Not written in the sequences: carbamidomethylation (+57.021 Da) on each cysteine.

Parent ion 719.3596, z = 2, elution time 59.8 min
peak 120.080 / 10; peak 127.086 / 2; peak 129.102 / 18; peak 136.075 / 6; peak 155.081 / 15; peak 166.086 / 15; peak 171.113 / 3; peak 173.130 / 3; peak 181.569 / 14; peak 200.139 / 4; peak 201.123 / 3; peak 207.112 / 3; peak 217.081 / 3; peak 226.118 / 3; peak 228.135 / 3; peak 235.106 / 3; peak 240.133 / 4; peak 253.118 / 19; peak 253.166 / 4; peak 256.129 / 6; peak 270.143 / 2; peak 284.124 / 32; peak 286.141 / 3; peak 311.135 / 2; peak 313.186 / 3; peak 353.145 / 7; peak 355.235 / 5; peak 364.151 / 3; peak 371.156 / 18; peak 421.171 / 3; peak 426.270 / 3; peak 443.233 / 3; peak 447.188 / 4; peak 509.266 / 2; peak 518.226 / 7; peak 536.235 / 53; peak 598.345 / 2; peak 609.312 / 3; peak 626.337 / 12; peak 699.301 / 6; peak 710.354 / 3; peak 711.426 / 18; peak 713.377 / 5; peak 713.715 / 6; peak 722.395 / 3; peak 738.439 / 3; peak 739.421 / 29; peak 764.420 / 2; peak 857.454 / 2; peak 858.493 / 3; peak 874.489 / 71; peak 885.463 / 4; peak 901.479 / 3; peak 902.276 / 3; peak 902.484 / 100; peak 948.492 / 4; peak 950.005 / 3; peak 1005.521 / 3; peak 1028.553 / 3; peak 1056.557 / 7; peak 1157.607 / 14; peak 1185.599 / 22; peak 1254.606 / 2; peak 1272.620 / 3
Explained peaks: 120.08 [Imm-F] | 127.09 [internal PG-CO] | 136.08 [Imm-Y] | 155.08 [internal PG] | 166.09 [y1] | 217.08 [internal ES] | 235.11 [y2-H2O] | 253.12 [y2] | 253.17 [b2-NH3] | 284.12 [internal PGE] | 364.15 [y3-H2O] | 371.16 [internal PGES] | 421.17 [y4-H2O] | 443.23 [b7-NH3 2+] | 447.19 [internal YPGE] | 518.23 [y5-H2O] | 536.24 [y5] | 598.35 [a5] | 609.31 [b5-NH3] | 626.34 [b5] | 699.30 [y6] | 710.35 [precursor-H2O 2+] | 711.43 [a6] | 722.40 [b6-NH3] | 739.42 [b6] | 874.49 [a7] | 885.46 [b7-NH3] | 902.48 [b7] | 1056.56 [b9] | 1157.61 [a10] | 1185.60 [b10]
Interpretation: LRNNQLYPGESF
Confidence: firm
Lower-ranked matches: none
PTMs: none | Monoisotopic mass: 1436.7048 Da | Intensity explained: 78% | Protein: Mitochondrial ribonuclease P catalytic subunit (PRORP, O15091) | Taxon: Homo sapiens | Stretches of unproven order: L1-Q5, P8-G9

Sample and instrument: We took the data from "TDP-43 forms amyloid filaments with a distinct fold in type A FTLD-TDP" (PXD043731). The sample is from Homo sapiens. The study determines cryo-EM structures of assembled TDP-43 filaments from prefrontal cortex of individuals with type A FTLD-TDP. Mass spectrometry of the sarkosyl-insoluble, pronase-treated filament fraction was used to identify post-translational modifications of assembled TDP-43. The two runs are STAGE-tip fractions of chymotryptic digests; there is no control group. Protease: chymotrypsin. How were the spectra acquired? On Orbitrap Eclipse, using HCD.